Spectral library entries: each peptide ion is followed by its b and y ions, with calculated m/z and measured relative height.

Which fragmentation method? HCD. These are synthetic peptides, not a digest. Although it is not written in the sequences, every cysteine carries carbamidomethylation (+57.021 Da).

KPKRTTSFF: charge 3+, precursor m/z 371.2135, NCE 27
166.086|805 y1
226.155|24 b2
313.155|25 y2
356.727|12 b6 2+
400.243|235 b7 2+
473.777|1000 b8 2+
492.269|29 y8 2+
510.351|4 b4
712.446|7 b6
799.478|22 b7

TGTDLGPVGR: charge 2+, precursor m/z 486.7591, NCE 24
159.076|255 b2
175.119|82 y1
232.140|121 y2
260.124|130 b3
375.151|163 b4
407.725|108 y8 2+
428.262|317 y4
485.283|1000 y5
488.235|162 b5
598.367|321 y6
713.394|277 y7
814.442|104 y8

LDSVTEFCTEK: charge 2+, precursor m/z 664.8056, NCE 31
147.113|171 y1
229.118|540 b2
316.150|352 b3
377.203|128 y3
516.266|42 b5
537.234|191 y4
645.309|39 b6
684.302|350 y5
813.345|274 y6
914.392|1000 y7
1013.461|161 y8
1100.493|335 y9
1215.520|176 y10